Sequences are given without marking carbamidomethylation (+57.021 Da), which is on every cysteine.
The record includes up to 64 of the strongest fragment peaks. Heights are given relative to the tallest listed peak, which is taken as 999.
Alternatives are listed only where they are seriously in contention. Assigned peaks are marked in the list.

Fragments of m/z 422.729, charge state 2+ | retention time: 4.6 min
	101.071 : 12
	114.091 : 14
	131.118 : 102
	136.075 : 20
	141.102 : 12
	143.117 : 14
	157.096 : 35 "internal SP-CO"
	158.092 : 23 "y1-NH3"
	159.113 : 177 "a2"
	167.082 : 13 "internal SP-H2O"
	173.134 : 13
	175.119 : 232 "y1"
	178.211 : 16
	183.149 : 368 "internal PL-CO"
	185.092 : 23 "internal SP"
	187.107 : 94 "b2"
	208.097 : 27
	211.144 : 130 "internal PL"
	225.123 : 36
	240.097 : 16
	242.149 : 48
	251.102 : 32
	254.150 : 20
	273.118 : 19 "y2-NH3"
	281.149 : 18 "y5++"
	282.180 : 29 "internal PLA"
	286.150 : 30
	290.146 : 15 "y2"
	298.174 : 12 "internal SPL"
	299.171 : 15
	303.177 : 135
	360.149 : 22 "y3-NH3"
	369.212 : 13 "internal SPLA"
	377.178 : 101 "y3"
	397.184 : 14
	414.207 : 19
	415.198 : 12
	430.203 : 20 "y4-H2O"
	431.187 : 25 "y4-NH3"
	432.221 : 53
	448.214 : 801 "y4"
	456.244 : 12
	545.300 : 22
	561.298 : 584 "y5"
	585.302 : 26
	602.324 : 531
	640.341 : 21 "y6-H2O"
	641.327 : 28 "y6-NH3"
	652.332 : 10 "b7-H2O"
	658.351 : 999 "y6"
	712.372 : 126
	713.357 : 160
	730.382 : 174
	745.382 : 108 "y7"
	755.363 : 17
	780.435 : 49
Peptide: VSPLASDR
Assignment confidence: almost certain, 99%
PTMs: none | Explained intensity: 69% | Bonds covered: 7 of 7 | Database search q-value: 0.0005 | Observed mass: 843.443 Da

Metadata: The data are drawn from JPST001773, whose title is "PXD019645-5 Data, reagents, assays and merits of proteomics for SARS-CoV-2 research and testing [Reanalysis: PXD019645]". Cell lysate digested and fractionated offline (about 48 fractions); fractions analysed by LC-MS/MS on an Orbitrap Fusion Lumos, processed with MaxQuant. Enzyme used for proteolysis: trypsin. Instrument of acquisition: Orbitrap Fusion Lumos.